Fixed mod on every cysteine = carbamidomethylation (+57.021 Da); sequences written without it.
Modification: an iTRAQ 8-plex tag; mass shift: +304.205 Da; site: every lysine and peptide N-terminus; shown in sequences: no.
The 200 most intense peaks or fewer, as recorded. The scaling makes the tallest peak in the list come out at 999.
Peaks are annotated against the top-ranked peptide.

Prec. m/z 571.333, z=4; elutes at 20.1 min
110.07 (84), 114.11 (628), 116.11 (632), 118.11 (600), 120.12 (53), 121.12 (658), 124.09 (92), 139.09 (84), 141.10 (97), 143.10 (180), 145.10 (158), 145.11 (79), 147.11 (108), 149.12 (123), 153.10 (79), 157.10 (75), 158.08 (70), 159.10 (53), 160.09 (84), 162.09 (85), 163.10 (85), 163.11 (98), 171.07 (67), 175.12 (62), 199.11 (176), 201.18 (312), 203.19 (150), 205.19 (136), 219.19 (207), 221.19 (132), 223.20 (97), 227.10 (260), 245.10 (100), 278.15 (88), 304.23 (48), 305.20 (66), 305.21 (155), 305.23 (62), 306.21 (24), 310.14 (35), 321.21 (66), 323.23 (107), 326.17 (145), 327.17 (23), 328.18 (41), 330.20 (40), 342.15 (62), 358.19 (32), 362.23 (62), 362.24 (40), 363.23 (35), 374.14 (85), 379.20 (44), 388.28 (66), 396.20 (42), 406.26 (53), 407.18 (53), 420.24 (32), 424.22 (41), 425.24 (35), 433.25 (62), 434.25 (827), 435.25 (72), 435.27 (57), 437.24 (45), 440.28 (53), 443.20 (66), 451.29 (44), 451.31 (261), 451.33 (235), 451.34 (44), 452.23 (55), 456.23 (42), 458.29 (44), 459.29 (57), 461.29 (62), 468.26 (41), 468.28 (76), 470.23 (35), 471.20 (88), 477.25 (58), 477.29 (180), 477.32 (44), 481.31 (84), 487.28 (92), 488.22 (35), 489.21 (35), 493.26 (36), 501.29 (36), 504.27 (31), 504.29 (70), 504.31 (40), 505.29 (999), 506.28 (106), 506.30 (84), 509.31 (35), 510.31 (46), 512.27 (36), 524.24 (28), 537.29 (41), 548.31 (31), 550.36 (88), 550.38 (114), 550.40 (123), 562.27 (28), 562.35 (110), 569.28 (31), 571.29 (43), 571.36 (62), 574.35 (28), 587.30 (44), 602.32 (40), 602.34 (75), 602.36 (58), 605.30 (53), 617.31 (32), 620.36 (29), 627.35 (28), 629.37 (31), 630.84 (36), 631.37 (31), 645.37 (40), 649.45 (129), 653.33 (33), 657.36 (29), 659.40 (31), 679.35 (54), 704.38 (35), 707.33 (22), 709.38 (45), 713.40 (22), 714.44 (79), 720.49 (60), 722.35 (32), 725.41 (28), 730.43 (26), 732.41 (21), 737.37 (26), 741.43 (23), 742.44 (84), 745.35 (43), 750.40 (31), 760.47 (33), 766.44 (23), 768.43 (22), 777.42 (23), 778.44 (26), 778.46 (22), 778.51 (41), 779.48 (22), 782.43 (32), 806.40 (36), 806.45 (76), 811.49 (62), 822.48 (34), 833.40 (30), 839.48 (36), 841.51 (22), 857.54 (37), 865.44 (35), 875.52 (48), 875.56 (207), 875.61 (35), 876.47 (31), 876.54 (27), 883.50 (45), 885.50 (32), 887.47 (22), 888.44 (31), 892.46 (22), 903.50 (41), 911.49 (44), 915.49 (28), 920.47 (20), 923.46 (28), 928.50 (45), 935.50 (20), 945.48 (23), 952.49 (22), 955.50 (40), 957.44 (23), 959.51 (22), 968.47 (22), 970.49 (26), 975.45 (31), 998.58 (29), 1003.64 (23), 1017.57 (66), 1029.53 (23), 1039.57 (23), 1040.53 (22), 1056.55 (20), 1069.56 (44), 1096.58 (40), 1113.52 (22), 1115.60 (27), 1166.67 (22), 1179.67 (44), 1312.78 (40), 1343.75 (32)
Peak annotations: y1 at 451.31, y2 at 550.38, y3 at 649.45, b1 at 434.25, b2 at 505.29, b3 at 602.34, b6 at 975.45, b7++ at 704.38, y5-H2O at 857.54, b2-H2O at 487.28, b5-CH4SO at 782.43, a2 at 477.29, a3 at 574.35, int M[Oxidation]EK at 709.38, reporter ion at 114.11, reporter ion at 116.11, reporter ion at 118.11, reporter ion at 120.12, reporter ion at 121.12, b1 isotope at 435.25
Ranked matches:
* EAPPM[Oxidation]EKPEVVK (0.99)
Elemental formula: C81[13C]21H172N23[15N]3O29S; Bonds covered: 8 of 11; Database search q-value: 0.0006; Observed mass: 2281.303 Da; Order not shown by the fragments: P4-E6, P8-E9

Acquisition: The sample comes from Felis catus. The sample: time: 7 days post-infection. Peptides were generated by digestion with trypsin. Instrument | TripleTOF 5600.